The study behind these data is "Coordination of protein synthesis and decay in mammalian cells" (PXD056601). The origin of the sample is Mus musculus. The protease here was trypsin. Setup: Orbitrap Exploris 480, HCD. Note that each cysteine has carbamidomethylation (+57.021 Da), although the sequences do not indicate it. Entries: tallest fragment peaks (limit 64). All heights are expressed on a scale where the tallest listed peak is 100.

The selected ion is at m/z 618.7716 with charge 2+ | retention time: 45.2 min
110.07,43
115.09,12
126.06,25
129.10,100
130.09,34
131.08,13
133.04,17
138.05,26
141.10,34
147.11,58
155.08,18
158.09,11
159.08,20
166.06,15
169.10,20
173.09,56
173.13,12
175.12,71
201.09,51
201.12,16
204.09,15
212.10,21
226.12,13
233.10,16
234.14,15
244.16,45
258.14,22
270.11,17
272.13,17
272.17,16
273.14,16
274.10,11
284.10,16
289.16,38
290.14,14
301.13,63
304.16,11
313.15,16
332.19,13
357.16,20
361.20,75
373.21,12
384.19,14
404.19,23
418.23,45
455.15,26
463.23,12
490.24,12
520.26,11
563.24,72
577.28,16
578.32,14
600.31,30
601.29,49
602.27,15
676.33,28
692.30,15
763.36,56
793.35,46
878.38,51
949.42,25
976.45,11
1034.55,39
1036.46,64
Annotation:
y(1) +R: 175.12
y(5): 563.24
y(6) +L: 676.33
y(7) +S: 763.36
y(8) +D: 878.38
y(9) +A: 949.42
y(10) +S: 1036.46
b(2) +AE: 201.09
y(1)-NH3: 158.09
b(3)-H2O: 270.11
a(2): 173.09
int(SLG): 258.14
int(SAD): 274.10
Sequence: AESADSLGSEDR, very strong
Molecular formula: C47H77N15O24 | Matched intensity: 29% | Cleavages seen: 7 of 11 | Measured neutral mass: 1235.529 Da